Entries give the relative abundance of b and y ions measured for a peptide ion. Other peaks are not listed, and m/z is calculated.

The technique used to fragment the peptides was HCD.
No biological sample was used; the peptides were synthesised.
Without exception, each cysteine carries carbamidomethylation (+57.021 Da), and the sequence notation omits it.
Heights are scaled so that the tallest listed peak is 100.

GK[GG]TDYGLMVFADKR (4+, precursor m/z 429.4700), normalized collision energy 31
'175.119','15' <y1+>
'258.624','2' <b4++>
'300.167','20' <b2+>
'303.214','60' <y2+>
'318.677','19' <y5++>
'340.156','2' <b5++>
'368.211','25' <y6++>
'401.214','11' <b3+>
'418.241','8' <y3+>
'433.731','37' <y7++>
'489.278','28' <y4+>
'490.273','17' <y8++>
'516.241','14' <b4+>
'518.784','34' <y9++>
'600.316','14' <y10++>
'636.346','100' <y5+>
'649.316','2' <b11++>
'657.829','3' <y11++>
'679.305','4' <b5+>
'735.415','51' <y6+>
'849.410','3' <b7+>
'866.455','27' <y7+>
'979.539','3' <y8+>
'1036.561','4' <y9+>

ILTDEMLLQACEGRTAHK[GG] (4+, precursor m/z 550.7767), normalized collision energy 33
'131.081','3' <y1++>
'227.175','22' <b2+>
'261.156','44' <y1+>
'328.223','3' <b3+>
'358.170','2' <y8+++>
'392.215','6' <y6++>
'398.215','22' <y2+>
'443.250','5' <b4+>
'456.736','3' <y7++>
'462.230','4' <y11+++>
'469.252','7' <y3+>
'536.751','23' <y8++>
'572.270','100' <y9++>
'636.299','70' <y10++>
'647.317','2' <b17+++>
'692.841','68' <y11++>
'703.333','39' <b6+>
'749.383','24' <y12++>
'783.422','13' <y6+>
'814.903','11' <y13++>
'815.900','4' <b14++>
'816.417','17' <b7+>
'879.425','8' <y14++>
'912.465','11' <y7+>
'936.938','5' <y15++>
'987.462','8' <y16++>
'1072.495','16' <y8+>
'1143.532','19' <y9+>
'1271.591','3' <y10+>

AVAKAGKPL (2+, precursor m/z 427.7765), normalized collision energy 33
'132.102','1' <y1+>
'171.113','57' <b2+>
'229.155','100' <y2+>
'242.150','9' <b3+>
'307.205','24' <y6++>
'342.724','38' <y7++>
'357.250','7' <y3+>
'362.229','4' <b8++>
'370.245','6' <b4+>
'392.258','13' <y8++>
'414.271','14' <y4+>
'441.282','15' <b5+>
'485.308','58' <y5+>
'498.303','6' <b6+>
'613.403','26' <y6+>
'626.398','12' <b7+>
'684.440','50' <y7+>
'783.509','2' <y8+>

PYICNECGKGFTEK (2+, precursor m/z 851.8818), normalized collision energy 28
'147.113','11' <y1+>
'261.123','100' <b2+>
'276.155','13' <y2+>
'374.207','27' <b3+>
'377.203','22' <y3+>
'524.271','7' <y4+>
'534.238','14' <b4+>
'581.293','36' <y5+>
'648.281','7' <b5+>
'663.784','4' <b11++>
'665.282','20' <y11++>
'709.388','6' <y6+>
'721.824','82' <y12++>
'766.409','20' <y7+>
'777.324','11' <b6+>
'778.829','14' <b13++>
'803.355','47' <y13++>
'926.440','24' <y8+>
'937.354','6' <b7+>
'1055.483','16' <y9+>
'1122.471','14' <b9+>
'1169.526','34' <y10+>
'1179.492','5' <b10+>
'1326.561','9' <b11+>
'1329.556','73' <y11+>
'1427.608','6' <b12+>
'1442.640','40' <y12+>
'1556.651','7' <b13+>

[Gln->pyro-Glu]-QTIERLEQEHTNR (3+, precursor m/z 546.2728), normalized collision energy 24
'175.119','13' <y1+>
'264.138','88' <y4++>
'289.162','19' <y2+>
'326.171','11' <b3+>
'328.659','19' <y5++>
'390.210','92' <y3+>
'392.688','46' <y6++>
'427.224','17' <b7++>
'455.214','8' <b4+>
'457.210','14' <y7++>
'491.254','10' <b8++>
'513.752','16' <y8++>
'527.268','100' <y4+>
'555.775','13' <b9++>
'591.802','31' <y9++>
'611.315','33' <b5+>
'624.304','59' <b10++>
'656.311','78' <y5+>
'674.828','9' <b11++>
'712.866','9' <y11++>
'724.399','30' <b6+>
'731.850','13' <b12++>
'784.370','26' <y6+>
'853.441','54' <b7+>
'981.500','27' <b8+>
'1110.543','35' <b9+>

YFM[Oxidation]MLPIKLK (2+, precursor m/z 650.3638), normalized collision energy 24
'147.113','22' <y1+>
'260.197','11' <y2+>
'311.139','30' <b2+>
'388.292','8' <y3+>
'458.174','40' <b3+>
'495.298','68' <y8++>
'568.832','58' <y9++>
'589.215','24' <b4+>
'598.429','100' <y5+>
'702.299','32' <b5+>
'711.513','29' <y6+>
'842.553','60' <y7+>
'989.589','68' <y8+>
'1153.615','19' <b9+>

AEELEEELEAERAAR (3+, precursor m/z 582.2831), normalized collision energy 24
'201.087','33' <b2+>
'330.130','16' <b3+>
'337.191','2' <y6++>
'401.712','3' <y7++>
'443.214','4' <b4+>
'458.254','6' <y8++>
'522.775','11' <y9++>
'572.256','2' <b5+>
'587.297','29' <y10++>
'651.818','53' <y11++>
'708.360','51' <y12++>
'772.881','100' <y13++>
'837.402','5' <y14++>

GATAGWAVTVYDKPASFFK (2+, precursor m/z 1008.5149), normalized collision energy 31
'147.113','7' <y1+>
'230.114','13' <b3+>
'294.181','11' <y2+>
'301.151','4' <b4+>
'358.172','13' <b5+>
'441.250','4' <y3+>
'528.282','12' <y4+>
'544.251','16' <b6+>
'615.289','28' <b7+>
'651.840','2' <y11++>
'696.372','86' <y6+>
'701.374','7' <y12++>
'714.357','14' <b8+>
'736.893','13' <y13++>
'815.405','6' <b9+>
'824.466','47' <y7+>
'829.932','10' <y14++>
'858.443','16' <y15++>
'893.962','10' <y16++>
'914.473','4' <b10+>
'935.462','2' <b18++>
'939.493','24' <y8+>
'944.486','8' <y17++>
'1102.557','61' <y9+>
'1201.625','32' <y10+>
'1302.673','100' <y11+>
'1401.741','57' <y12+>
'1472.778','57' <y13+>
'1658.858','9' <y14+>
'1715.879','12' <y15+>
'1786.916','4' <y16+>

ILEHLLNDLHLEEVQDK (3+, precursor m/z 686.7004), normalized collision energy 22
'147.113','6' <y1+>
'227.175','17' <b2+>
'262.140','4' <y2+>
'356.218','4' <b3+>
'390.198','2' <y3+>
'489.267','4' <y4+>
'493.277','8' <b4+>
'499.251','23' <y8++>
'555.793','100' <y9++>
'599.833','31' <b10++>
'606.361','11' <b5+>
'613.307','3' <y10++>
'618.309','3' <y5+>
'656.375','15' <b11++>
'670.328','11' <y11++>
'719.445','5' <b6+>
'720.896','7' <b12++>
'726.870','24' <y12++>
'747.352','14' <y6+>
'783.412','19' <y13++>
'785.417','8' <b13++>
'833.488','2' <b7+>
'834.951','3' <b14++>
'851.942','18' <y14++>
'860.436','16' <y7+>
'898.981','3' <b15++>
'916.463','31' <y15++>
'948.515','33' <b8+>
'956.494','9' <b16++>
'973.005','3' <y16++>
'997.495','4' <y8+>
'1061.599','8' <b9+>

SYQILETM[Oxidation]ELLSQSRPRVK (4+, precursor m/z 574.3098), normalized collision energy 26
'147.113','4' <y1+>
'251.103','26' <b2+>
'379.161','29' <b3+>
'395.247','2' <y10+++>
'435.767','3' <y7++>
'479.283','30' <y8++>
'487.273','15' <y12+++>
'492.245','23' <b4+>
'520.956','44' <y13+++>
'535.825','70' <y9++>
'563.970','5' <y14+++>
'592.367','56' <y10++>
'601.665','30' <y15+++>
'605.329','9' <b5+>
'639.359','22' <y16+++>
'656.888','100' <y11++>
'682.045','10' <y17+++>
'730.406','31' <y12++>
'734.372','11' <b6+>
'736.400','2' <y18+++>
'780.930','32' <y13++>
'835.420','2' <b7+>
'845.451','29' <y14++>
'901.993','17' <y15++>
'1111.498','4' <b9+>

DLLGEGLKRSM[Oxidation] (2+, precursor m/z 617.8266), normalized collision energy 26
'229.118','80' <b2+>
'342.202','20' <b3+>
'447.229','60' <y8++>
'503.771','100' <y9++>
'560.313','60' <y10++>
'707.387','40' <y6+>
'893.451','60' <y8+>

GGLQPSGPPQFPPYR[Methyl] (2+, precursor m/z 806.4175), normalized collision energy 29
'189.135','5' <y1+>
'228.134','21' <b3+>
'356.193','9' <b4+>
'449.251','3' <y3+>
'453.246','1' <b5+>
'508.272','19' <y8++>
'536.782','4' <y9++>
'540.278','3' <b6+>
'546.303','34' <y4+>
'597.299','4' <b7+>
'628.825','67' <y11++>
'692.854','2' <y12++>
'693.372','10' <y5+>
'918.483','11' <y7+>
'919.463','4' <b10+>
'1015.536','22' <y8+>
'1066.532','6' <b11+>
'1072.557','14' <y9+>
'1159.589','13' <y10+>
'1256.642','100' <y11+>